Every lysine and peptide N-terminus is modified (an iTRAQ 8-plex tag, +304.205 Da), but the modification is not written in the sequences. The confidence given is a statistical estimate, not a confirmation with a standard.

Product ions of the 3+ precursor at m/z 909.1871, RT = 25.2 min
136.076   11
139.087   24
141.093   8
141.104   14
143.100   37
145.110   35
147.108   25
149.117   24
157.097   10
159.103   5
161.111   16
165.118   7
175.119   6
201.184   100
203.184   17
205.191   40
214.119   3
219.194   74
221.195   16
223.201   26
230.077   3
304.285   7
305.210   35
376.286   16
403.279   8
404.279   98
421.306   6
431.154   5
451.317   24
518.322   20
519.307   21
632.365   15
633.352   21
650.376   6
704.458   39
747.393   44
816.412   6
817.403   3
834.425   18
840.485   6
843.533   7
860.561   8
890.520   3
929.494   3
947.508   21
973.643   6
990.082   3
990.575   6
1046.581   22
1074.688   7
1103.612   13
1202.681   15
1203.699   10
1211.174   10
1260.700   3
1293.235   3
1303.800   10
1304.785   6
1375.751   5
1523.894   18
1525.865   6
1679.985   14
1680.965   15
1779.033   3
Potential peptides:
1. VNNN[+0.9840]SLVGVGYTQTLRPGVK 45%
2. VN[+0.9840]NNSLVGVGYTQTLRPGVK 35%
3. VNN[+0.9840]NSLVGVGYTQTLRPGVK 20%
The site of the modification is ambiguous.
Protein: Non-selective voltage-gated ion channel VDAC2 (A0A3Q1EJC2) | Precursor neutral mass: 2724.539 Da
Fragment matches under the best match: b1 (404.279), b4 (747.393), y4 (704.458), cleaved tag (305.210), y1 (451.317), b7 (1046.581), b6 (947.508), b2 (518.322), b5 (834.425), y11 (1523.894), a1 (376.286), b9 (1202.681), b3 (632.365), y13 (1679.985), b8 (1103.612), imm. Y (136.076), int. VG (157.097), y9 (1303.800), y5 (860.561), y7 (1074.688), y5-NH3 (843.533), y6 (973.643), b5-H2O (816.412), y13++ (840.485), int. NNN[+0.9840]S (431.154), y16++ (990.082), b6-H2O (929.494), y14 (1779.033), int. GVG (214.119), int. NN[+0.9840] (230.077), b5-NH3 (817.403)

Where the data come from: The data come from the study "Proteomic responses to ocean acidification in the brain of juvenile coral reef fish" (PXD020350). Taxonomy: Acanthochromis polyacanthus. Proteolytic enzyme: trypsin. Instrument: Q Exactive HF.